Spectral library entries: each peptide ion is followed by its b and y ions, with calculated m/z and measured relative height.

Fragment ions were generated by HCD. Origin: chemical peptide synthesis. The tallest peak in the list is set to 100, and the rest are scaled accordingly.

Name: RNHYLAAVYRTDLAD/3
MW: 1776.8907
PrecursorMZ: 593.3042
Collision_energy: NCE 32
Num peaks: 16
134.045 45 y1
205.082 22 y2
286.140 53 b4(2+)
342.682 51 b5(2+)
378.201 40 b6(2+)
408.210 49 b3
413.720 20 b7(2+)
571.274 31 b4
690.342 7 y6
730.873 100 b12(2+)
787.415 43 b13(2+)
822.934 24 b14(2+)
853.405 28 y7
952.473 15 y8
1023.511 30 y9
1094.548 27 y10

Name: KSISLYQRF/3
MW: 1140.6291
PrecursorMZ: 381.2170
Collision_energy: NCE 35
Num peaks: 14
166.086 32 y1
216.134 5 b2
225.627 1 y3(2+)
307.158 6 y4(2+)
322.187 19 y2
329.218 12 b3
363.700 1 y5(2+)
416.250 25 b4
450.246 100 y3
529.334 20 b5
613.309 62 y4
692.398 1 b6
726.393 3 y5
813.425 1 y6

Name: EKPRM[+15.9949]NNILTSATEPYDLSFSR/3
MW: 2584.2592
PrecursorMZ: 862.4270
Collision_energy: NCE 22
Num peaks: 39
175.119 1 y1
258.145 1 b2
262.151 2 y2
409.219 2 y3
443.714 1 b7(2+)
492.743 23 y8(2+)
496.251 5 y4
500.256 10 b8(2+)
556.798 19 b9(2+)
607.322 16 b10(2+)
609.336 6 y5
650.838 10 b11(2+)
686.356 30 b12(2+)
724.362 3 y6
736.880 22 b13(2+)
793.888 2 y14(2+)
801.401 69 b14(2+)
849.928 2 b15(2+)
850.430 10 y15(2+)
886.420 1 b7
887.426 4 y7
931.459 1 b16(2+)
984.479 100 y8
988.973 3 b17(2+)
999.504 3 b8
1045.515 3 b18(2+)
1112.588 5 b9
1113.521 21 y9
1164.568 7 y20(2+)
1213.636 2 b10
1214.569 35 y10
1285.606 8 y11
1300.668 1 b11
1371.705 2 b12
1372.638 13 y12
1472.753 2 b13
1473.686 18 y13
1586.770 4 y14
1601.795 6 b14

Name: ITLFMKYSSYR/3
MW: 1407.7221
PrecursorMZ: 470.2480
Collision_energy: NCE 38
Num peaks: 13
175.119 18 y1
215.139 45 b2
338.182 4 y2
402.206 15 y6(2+)
425.214 9 y3
467.726 6 y7(2+)
512.246 43 y4
541.260 9 y8(2+)
597.802 2 y9(2+)
675.310 100 y5
803.405 70 y6
934.445 51 y7
1081.514 32 y8

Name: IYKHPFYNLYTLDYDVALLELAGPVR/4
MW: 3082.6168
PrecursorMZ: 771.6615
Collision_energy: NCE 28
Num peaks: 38
175.119 6 y1
250.153 1 y5(2+)
274.187 1 y2
277.155 1 b2
306.695 1 y6(2+)
371.240 17 y3
427.758 1 y8(2+)
428.262 100 y4
499.299 58 y5
542.309 1 b4
588.814 4 b9(2+)
612.383 30 y6
649.649 4 b15(3+)
670.345 5 b10(2+)
682.672 5 b16(3+)
706.351 10 b17(3+)
720.869 3 b11(2+)
741.425 35 y7
744.045 3 b18(3+)
777.411 3 b12(2+)
781.740 2 b19(3+)
824.754 1 b20(3+)
834.925 7 b13(2+)
854.509 16 y8
916.456 3 b14(2+)
949.493 3 b7
967.594 5 y9
973.970 26 b15(2+)
1023.504 14 b16(2+)
1038.631 3 y10
1059.023 39 b17(2+)
1063.536 1 b8
1115.565 24 b18(2+)
1172.107 7 b19(2+)
1176.620 1 b9
1236.628 11 b20(2+)
1339.683 2 b10
1440.731 1 b11

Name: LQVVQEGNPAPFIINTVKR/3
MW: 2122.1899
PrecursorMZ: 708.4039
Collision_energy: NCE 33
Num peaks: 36
175.119 9 y1
242.150 84 b2
303.214 2 y2
309.190 1 y5(2+)
341.218 34 b3
365.732 1 y6(2+)
402.282 2 y3
422.274 2 y7(2+)
440.287 6 b4
495.808 2 y8(2+)
503.330 4 y4
544.335 33 y9(2+)
568.345 3 b5
579.853 2 y10(2+)
617.373 12 y5
628.380 15 y11(2+)
685.401 2 y12(2+)
697.388 3 b6
713.912 3 y13(2+)
730.457 19 y6
754.409 3 b7
778.433 4 y14(2+)
842.462 6 y15(2+)
843.541 12 y7
868.452 15 b8
891.997 8 y16(2+)
941.531 6 y17(2+)
990.609 8 y8
1036.542 1 b10
1087.662 100 y9
1158.699 7 y10
1255.752 38 y11
1369.795 2 y12
1426.817 5 y13
1555.859 3 y14
1683.918 1 y15

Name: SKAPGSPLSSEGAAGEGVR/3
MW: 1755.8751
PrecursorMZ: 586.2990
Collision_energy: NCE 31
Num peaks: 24
175.119 26 y1
216.134 18 b2
287.171 16 b3
313.169 18 b7(2+)
331.209 24 y3
413.227 7 b9(2+)
460.251 10 y4
517.273 93 y5
521.264 6 b11(2+)
528.278 31 b6
549.775 7 b12(2+)
588.310 80 y6
615.310 11 y13(2+)
625.330 7 b7
659.347 27 y7
716.369 100 y8
738.414 12 b8
771.381 6 y17(2+)
825.446 10 b9
845.411 18 y9
912.479 11 b10
932.443 19 y10
1019.475 31 y11
1098.543 6 b12

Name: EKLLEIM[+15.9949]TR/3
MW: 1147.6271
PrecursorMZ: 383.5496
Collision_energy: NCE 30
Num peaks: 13
175.119 31 y1
212.105 1 y3(2+)
258.145 13 b2
268.647 8 y4(2+)
276.167 60 y2
371.229 18 b3
423.202 100 y3
437.241 5 b7(2+)
484.313 12 b4
536.286 31 y4
613.356 9 b5
665.329 6 y5
726.440 1 b6

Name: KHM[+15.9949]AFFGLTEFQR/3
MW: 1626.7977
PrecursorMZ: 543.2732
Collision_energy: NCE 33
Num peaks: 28
175.119 23 y1
207.102 1 b3(2+)
225.627 2 y3(2+)
242.620 1 b4(2+)
266.161 6 b2
290.148 1 y4(2+)
303.178 12 y2
316.155 7 b5(2+)
340.672 7 y5(2+)
389.689 4 b6(2+)
397.214 1 y6(2+)
413.197 2 b3
418.200 11 b7(2+)
450.246 66 y3
474.742 6 b8(2+)
484.234 6 b4
525.266 3 b9(2+)
579.289 56 y4
589.787 1 b10(2+)
631.302 13 b5
663.321 4 b11(2+)
680.336 100 y5
778.370 5 b6
793.420 12 y6
835.392 23 b7
850.442 27 y7
948.476 5 b8
997.510 5 y8

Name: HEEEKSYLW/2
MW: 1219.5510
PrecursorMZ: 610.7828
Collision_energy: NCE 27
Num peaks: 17
205.097 75 y1
267.109 70 b2
318.181 58 y2
327.148 3 b5(2+)
370.664 5 b6(2+)
396.151 13 b3
452.196 34 b7(2+)
508.738 100 b8(2+)
525.194 32 b4
653.289 50 b5
696.372 6 y5
740.321 19 b6
825.414 8 y6
903.384 39 b7
954.457 39 y7
1016.468 61 b8
1083.499 39 y8